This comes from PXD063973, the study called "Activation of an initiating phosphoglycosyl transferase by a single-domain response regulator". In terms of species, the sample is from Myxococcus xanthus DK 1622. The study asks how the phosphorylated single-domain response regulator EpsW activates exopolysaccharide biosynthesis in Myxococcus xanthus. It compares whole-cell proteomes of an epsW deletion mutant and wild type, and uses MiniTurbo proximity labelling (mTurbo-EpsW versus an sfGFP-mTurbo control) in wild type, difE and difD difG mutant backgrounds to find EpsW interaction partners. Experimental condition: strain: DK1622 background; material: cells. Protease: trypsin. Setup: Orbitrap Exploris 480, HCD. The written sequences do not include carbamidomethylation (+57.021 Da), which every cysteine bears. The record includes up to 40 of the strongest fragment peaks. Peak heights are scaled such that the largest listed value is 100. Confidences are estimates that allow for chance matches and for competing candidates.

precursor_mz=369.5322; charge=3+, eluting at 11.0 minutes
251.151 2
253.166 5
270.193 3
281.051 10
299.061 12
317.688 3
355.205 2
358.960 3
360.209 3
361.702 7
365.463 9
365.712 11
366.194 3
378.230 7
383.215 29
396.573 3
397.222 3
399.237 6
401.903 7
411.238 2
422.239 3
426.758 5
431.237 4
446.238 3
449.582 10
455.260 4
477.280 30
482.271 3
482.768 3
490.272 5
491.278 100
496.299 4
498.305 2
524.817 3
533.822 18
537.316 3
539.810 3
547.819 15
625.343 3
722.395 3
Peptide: TLEEPPGHVK (about even, 60%)
Fragment matches: 317.688: y6^2; 537.316: y5
Likely co-fragmented peptide: LREVTRPEIHAR (4+, m/z 369.96): 270.193: b2; 383.215: y3; 399.237: b3; 496.299: y4; 498.305: b4; 625.343: y5; 722.395: y6